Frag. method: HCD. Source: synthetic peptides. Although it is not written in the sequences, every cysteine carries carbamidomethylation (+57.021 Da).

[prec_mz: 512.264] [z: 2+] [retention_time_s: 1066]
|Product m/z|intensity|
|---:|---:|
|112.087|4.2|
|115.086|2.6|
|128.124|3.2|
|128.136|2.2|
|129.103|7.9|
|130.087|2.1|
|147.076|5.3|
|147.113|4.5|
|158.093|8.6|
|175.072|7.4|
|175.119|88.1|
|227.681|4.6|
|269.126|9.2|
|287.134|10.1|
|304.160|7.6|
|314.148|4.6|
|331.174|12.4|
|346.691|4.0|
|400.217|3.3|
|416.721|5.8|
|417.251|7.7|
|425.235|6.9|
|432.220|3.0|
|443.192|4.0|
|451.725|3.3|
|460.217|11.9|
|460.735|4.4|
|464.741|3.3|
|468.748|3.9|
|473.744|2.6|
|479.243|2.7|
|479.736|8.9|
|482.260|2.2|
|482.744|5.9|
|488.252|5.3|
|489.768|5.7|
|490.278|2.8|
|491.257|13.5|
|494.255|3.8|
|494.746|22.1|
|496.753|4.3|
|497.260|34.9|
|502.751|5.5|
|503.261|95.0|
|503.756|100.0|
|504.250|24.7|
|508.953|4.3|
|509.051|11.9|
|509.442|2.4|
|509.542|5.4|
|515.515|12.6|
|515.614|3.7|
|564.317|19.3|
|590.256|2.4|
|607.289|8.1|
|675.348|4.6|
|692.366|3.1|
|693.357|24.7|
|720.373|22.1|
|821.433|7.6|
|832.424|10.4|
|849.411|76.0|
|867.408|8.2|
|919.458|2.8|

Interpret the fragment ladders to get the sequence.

The precursor has m/z 512.264 and charge 2+, which gives a neutral mass of 1022.513 Da.

y ions read from the C-terminal end; the starting point is water plus a proton (19.018):
y1 175.119: +156.101 = R
y2 304.160: +129.041 = E
y3 417.251: +113.091 = L/I
y4 564.317: +147.066 = F
y5 693.357: +129.040 = E
Subtract the last y ion from the whole peptide (MH+): 330.16 = a stretch of undetermined residues

b ladder (N-terminus first), start = proton (1.007):
b2 175.072: +174.065 = a mass that would fit S + S
b3 331.174: +156.102 = R
b4 460.217: +129.043 = E
b5 607.289: +147.072 = F
b6 720.373: +113.084 = L/I
b7 849.411: +129.038 = E
Last b -> MH+ - H2O (whole peptide): 156.10 = R

Partial sequence: [174.065 Da]REFLER. Leu and Ile weigh the same, so both are written L.

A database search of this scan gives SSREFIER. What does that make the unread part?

174.065 = SS (calculated 174.064)
The peptide's calculated mass is 1022.515 Da.

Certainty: 99%
Labelled peaks: imm R-NH3 at 112.09; a(2) at 147.08; y(1)-NH3 at 158.09; b(2) at 175.07; y(1) at 175.12; y(2)-NH3 at 287.13; y(2) at 304.16; b(3)-NH3 at 314.15; b(3) at 331.17; y(3)-NH3 at 400.22; y(6)-NH3 2+ at 416.72; y(3) at 417.25; y(6) 2+ at 425.24; a(4) at 432.22; b(4)-NH3 at 443.19; b(4) at 460.22; y(7) 2+ at 468.75; parent-H2O 2+ at 503.26; parent-NH3 2+ at 503.76; y(4) at 564.32; b(5)-NH3 at 590.26; b(5) at 607.29; y(5)-H2O at 675.35; y(5) at 693.36; b(6) at 720.37; y(6)-NH3 at 832.42; b(7) at 849.41; y(7)-NH3 at 919.46